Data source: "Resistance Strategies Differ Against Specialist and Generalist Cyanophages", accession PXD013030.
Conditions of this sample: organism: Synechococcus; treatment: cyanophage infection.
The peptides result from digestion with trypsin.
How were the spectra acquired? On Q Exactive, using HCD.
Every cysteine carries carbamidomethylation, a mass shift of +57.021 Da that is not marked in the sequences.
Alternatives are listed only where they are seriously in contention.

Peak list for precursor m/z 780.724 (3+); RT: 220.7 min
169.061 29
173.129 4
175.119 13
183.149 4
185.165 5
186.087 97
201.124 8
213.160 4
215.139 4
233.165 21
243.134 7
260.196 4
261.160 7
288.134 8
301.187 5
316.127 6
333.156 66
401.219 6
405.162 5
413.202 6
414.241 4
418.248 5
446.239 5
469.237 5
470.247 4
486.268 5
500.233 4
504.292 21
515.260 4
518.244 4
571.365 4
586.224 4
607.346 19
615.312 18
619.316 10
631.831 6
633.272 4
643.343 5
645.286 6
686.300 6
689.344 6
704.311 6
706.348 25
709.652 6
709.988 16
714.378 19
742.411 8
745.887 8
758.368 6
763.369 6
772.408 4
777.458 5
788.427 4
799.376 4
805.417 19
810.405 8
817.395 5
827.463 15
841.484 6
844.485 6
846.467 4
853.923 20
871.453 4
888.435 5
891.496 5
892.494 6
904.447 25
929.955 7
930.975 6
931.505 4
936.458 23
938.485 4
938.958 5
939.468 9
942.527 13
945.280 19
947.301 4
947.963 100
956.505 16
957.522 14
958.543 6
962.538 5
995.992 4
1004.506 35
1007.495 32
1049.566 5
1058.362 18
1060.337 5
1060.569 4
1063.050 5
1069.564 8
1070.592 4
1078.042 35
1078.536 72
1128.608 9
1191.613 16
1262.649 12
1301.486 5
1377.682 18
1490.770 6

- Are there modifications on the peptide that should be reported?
  No, none to report.

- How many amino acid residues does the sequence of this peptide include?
  22 amino acid residues.

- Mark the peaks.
  175.119 y1+, 504.292 y4+, 619.316 y5+, 706.348 y6+, 805.417 y7+, 936.458 y8+, 1007.495 y9+, 1078.536 y10+, 1191.613 y11+, 631.831 y12++, 1377.682 y13+, 689.344 y13++, 1490.770 y14+, 745.887 y14++, 810.405 y15++, 853.923 y16++, 904.447 y17++, 947.963 y18++, 1004.506 y19++, 1078.042 y20++, 186.087 b2+, 333.156 b3+, 446.239 b4+, 938.958 y18-H2O++, 995.992 y19-NH3++, 169.061 b2-NH3+, 316.127 b3-NH3+, 515.260 b5-H2O+, 418.248 a4+, 173.129 int IS-CO, 201.124 int IS, 215.139 int EI-CO, 233.165 int FI-CO, 243.134 int EI, 261.160 int FI, 405.162 int STSE, 939.468 y18-H2O++ 13C

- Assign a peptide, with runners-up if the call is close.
  GQFISTSEIDALAAMVSDSNKR (confidence 99%)